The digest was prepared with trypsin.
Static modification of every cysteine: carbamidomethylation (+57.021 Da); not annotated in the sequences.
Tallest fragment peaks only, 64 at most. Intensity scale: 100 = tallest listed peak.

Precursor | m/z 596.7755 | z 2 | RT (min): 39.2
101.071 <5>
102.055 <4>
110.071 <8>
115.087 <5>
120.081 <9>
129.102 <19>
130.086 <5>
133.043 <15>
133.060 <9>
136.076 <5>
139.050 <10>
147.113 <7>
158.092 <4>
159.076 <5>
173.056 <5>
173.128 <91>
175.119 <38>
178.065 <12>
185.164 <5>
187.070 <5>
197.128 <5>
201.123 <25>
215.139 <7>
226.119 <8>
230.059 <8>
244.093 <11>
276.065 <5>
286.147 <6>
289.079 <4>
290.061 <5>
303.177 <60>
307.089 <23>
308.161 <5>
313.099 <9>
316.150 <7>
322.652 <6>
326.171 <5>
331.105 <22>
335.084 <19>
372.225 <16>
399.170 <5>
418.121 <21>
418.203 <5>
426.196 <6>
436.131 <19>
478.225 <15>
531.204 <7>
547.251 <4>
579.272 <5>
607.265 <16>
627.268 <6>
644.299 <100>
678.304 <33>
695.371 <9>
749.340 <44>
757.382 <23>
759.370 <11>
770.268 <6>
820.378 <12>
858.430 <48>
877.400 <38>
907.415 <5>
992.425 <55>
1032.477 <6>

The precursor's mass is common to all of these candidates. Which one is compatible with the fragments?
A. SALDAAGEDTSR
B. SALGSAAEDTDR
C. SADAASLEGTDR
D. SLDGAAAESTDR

SLDGAAAESTDR, option D. The matched b and y ions number 4 for A, 2 for B, 2 for C and 10 for D.

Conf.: almost certain
Interpreted peaks: 173.13: a2, 992.43: y10, 749.34: y7, 175.12: y1, 877.40: y9, 678.30: y6, 201.12: b2, 607.27: y5, 478.23: y4, 820.38: y8, 244.09: internal-DGA, 316.15: b3, 426.20: b5-H2O, 102.06: Imm-E, 158.09: y1-NH3